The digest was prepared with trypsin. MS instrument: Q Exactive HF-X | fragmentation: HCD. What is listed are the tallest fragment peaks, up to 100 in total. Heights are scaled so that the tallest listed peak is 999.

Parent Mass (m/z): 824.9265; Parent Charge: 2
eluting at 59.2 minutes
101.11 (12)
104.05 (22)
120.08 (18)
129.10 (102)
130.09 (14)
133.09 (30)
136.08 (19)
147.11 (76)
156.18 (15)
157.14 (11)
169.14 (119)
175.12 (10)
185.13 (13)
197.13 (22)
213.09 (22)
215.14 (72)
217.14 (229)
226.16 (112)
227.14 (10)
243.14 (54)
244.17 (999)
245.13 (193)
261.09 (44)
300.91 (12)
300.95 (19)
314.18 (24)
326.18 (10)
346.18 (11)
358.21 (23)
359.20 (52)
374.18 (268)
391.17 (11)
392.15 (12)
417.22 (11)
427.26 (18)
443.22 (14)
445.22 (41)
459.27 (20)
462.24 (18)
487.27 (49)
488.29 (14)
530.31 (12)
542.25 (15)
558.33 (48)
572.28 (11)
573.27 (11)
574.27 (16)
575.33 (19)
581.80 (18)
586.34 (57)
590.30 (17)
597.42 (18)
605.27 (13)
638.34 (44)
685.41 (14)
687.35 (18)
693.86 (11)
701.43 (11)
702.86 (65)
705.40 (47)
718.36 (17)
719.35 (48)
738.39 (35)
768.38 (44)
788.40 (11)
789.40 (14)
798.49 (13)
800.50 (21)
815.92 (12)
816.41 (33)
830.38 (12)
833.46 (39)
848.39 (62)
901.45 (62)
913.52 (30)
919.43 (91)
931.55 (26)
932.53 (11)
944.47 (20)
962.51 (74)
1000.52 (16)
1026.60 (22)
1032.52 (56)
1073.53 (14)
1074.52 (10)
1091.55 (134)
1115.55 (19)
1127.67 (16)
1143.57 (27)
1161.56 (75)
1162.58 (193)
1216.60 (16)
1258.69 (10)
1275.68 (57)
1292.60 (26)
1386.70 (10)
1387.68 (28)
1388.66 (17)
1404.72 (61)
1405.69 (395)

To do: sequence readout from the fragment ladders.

The precursor at m/z 824.9265, charge 2+, has a neutral mass of 1647.838 Da.

y ladder as read from the C-terminus, with water plus a proton (19.018) as the base:
y1 147.11: +128.09 = K
y2 244.17: +97.06 = P
y3 359.20: +115.03 = D
y5 558.33: +199.13 = possibly A + K (order not shown)
y6 705.40: +147.07 = F
y7 833.46: +128.06 = Q
y8 962.51: +129.05 = E
y9 1091.55: +129.04 = E
y10 1162.58: +71.03 = A
y11 1275.68: +113.10 = L/I
y12 1404.72: +129.04 = E
Step from the last y ion to MH+: 244.13 = possibly F + P, or L/I + M (order not shown)

b series read N-terminus first; origin at a proton (1.007):
b2 245.13: +244.12 = possibly F + P, or L/I + M (order not shown)
b3 374.18: +129.05 = E
b4 487.27: +113.09 = L/I
b6 687.35: +200.08 = possibly A + E, or C + P (order not shown)
b 1405.69: +718.34 = an open gap
Remaining mass between the last b ion and MH+ - H2O: 225.15 = possibly K + P (order not shown)

These singly charged ions give only part of the sequence: [gap 244.12]ELAEEQF[gap 199.13]DPK. Any L could be I.

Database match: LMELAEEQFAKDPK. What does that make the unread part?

The gap of 244.12 is LM, calculated 244.125.
The gap of 199.13 is AK, calculated 199.132.
Whole peptide: calculated 1647.818 Da, measured 1647.838.

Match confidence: secure
Fragment annotation: 101.11 = immonium K, 104.05 = immonium M, 120.08 = immonium F, 129.10 = y1-H2O, 130.09 = y1-NH3, 147.11 = y1, 157.14 = int(LA-CO), 185.13 = int(LA), 213.09 = int(DP), 215.14 = int(EL-CO), 217.14 = a2, 226.16 = y2-H2O, 227.14 = y2-NH3, 243.14 = int(EL), 244.17 = y2, 245.13 = b2, 261.09 = int(ME), 314.18 = int(ELA), 346.18 = a3, 359.20 = y3, 374.18 = b3, 443.22 = int(ELAE), 445.22 = int(MELA), 459.27 = a4, 462.24 = int(FAKD), 487.27 = b4, 558.33 = y5, 581.80 = y10^2, 638.34 = y11^2, 687.35 = b6, 693.86 = y12-H2O^2, 702.86 = y12^2, 705.40 = y6, 768.38 = y13^2, 815.92 = parent-H2O^2, 816.41 = parent-NH3^2, 833.46 = y7, 962.51 = y8, 1073.53 = y9-H2O, 1074.52 = y9-NH3, 1091.55 = y9, 1162.58 = y10, 1275.68 = y11, 1386.70 = y12-H2O, 1387.68 = y12-NH3, 1388.66 = b12-NH3, 1404.72 = y12, 1405.69 = b12